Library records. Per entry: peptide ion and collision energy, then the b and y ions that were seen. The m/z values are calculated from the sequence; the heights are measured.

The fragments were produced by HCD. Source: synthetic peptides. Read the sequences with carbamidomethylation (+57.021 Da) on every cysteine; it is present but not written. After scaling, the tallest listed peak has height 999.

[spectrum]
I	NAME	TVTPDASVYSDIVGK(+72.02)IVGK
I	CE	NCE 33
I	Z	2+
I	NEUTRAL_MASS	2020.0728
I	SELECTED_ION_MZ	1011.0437
Product m/z    Relative  annotation
     147.11         123          y1
     201.12         897          b2
     204.13         477          y2
     302.17         265          b3
     303.20         495          y3
     416.29         455          y4
     585.29          35          b6
     616.40         105          y5
     673.42         689          y6
     772.49         400          y7
     803.40          49      b15^2+
     860.46          94      y16^2+
     885.58         245          y8
     910.99          76      y17^2+
    1000.60         235          y9
    1087.64         577         y10
    1250.70         999         y11
    1349.77         261         y12
    1436.80         295         y13
    1507.84         135         y14
    1622.86         165         y15
    1719.92         196         y16
    1820.96          39         y17

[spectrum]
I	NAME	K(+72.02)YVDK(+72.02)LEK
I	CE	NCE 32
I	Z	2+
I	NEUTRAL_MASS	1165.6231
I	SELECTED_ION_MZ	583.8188
Product m/z    Relative  annotation
     147.11         264          y1
     276.16         168          y2
     364.19         289          b2
     389.24         135          y3
     402.23          21       y6^2+
     463.26         146          b3
     578.28          89          b4
     589.36         265          y4
     704.38         403          y5
     778.40          69          b5
     803.45         999          y6
     891.48           2          b6
     966.51         645          y7
    1020.52          12          b7

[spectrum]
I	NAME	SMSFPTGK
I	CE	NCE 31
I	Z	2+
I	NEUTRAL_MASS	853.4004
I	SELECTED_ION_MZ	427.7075
Product m/z    Relative  annotation
     147.11         363          y1
     204.13         188          y2
     219.08         282          b2
     305.18         130          y3
     306.11          56          b3
     402.23         938          y4
     549.30         127          y5
     636.34         999          y6
     767.38          26          y7

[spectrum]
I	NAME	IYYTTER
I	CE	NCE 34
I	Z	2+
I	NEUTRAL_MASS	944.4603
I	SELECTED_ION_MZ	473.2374
Product m/z    Relative  annotation
     175.12         364          y1
     277.15          94          b2
     304.16          23          y2
     405.21          59          y3
     506.26         259          y4
     669.32         999          y5
     832.38         509          y6

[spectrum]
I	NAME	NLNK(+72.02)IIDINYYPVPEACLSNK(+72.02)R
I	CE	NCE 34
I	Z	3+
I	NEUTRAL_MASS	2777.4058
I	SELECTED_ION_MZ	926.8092
Product m/z    Relative  annotation
     175.12         861          y1
     228.13         999          b2
     342.18         176          b3
     375.24         303          y2
     542.29         567          b4
     576.31         382          y4
     655.38         497          b5
     689.39         302          y5
     768.46         303          b6
     883.49         460          b7
     996.57         130          b8
    1245.63         124         y10
    1273.68         228         b10

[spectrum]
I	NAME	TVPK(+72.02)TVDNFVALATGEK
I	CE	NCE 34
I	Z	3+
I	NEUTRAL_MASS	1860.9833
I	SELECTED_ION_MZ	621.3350
Product m/z    Relative  annotation
     147.11          93          y1
     201.12         184          b2
     276.16          30          y2
     298.18         205          b3
     333.18         177          y3
     434.22         264          y4
     498.29         133          b4
     505.26         330          y5
     618.35         276          y6
     689.38         999          y7
     788.45         382          y8
     813.44          15          b7
     831.44         108      y15^2+
     927.48          73          b8
     935.52          41          y9
    1049.56          18         y10
    1074.55          42          b9
    1164.59          40         y11
    1263.66          15         y12
    1364.71          38         y13

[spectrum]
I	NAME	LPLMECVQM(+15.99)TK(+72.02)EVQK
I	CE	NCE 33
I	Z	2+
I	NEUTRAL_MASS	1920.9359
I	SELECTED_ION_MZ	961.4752
Product m/z    Relative  annotation
     147.11         342          y1
     211.14         999          b2
     275.17         177          y2
     324.23         335          b3
     374.24          97          y3
     455.27         209          b4
     476.24         318       y7^2+
     503.28         211          y4
     584.31         112          b5
     703.40         222          y5
     804.45         222          y6
     951.48         238          y7
    1079.54         138          y8
    1178.61         106          y9

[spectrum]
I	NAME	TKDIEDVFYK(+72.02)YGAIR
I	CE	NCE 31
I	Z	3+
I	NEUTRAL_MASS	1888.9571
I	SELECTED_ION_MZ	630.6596
Product m/z    Relative  annotation
     175.12         934          y1
     230.15         154          b2
     288.20         139          y2
     290.17          64       y5^2+
     345.18         103          b3
     359.24          87          y3
     390.22          95       y6^2+
     416.26         422          y4
     471.76          43       y7^2+
     545.29         111       y8^2+
     579.32         999          y5
     587.30         154          b5
     656.33          33      b10^2+
     773.40         133      y12^2+
     779.44         426          y6
     801.40         216          b7
     894.96          16      y14^2+
     942.50         307          y7
     948.47         200          b8
    1089.57          55          y8
    1111.53         108          b9
    1311.65          22         b10

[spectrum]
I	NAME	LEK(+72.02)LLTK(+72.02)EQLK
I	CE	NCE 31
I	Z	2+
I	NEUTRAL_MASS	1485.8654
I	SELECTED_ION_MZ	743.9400
Product m/z    Relative  annotation
     147.11         361          y1
     243.13         401          b2
     260.20         129          y2
     388.26         106          y3
     443.25         999          b3
     517.30         277          y4
     522.82          10       y8^2+
     556.33         175          b4
     622.88          62       y9^2+
     717.41         305          y5
     770.47           5          b6
     818.46         681          y6
     931.55         674          y7
     970.58           5          b7
    1044.63         579          y8
    1244.75         196          y9
    1340.77          25         b10
    1373.79          35         y10

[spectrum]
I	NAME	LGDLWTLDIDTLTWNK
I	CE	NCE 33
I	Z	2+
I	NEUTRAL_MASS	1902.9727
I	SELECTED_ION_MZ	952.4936
Product m/z    Relative  annotation
     147.11         428          y1
     171.11         294          b2
     261.16         254          y2
     286.14         999          b3
     399.22         151          b4
     447.24         243          y3
     548.28         248          y4
     585.30         146          b5
     877.44         214          y7
    1105.55         147          y9
    1319.68         155         y11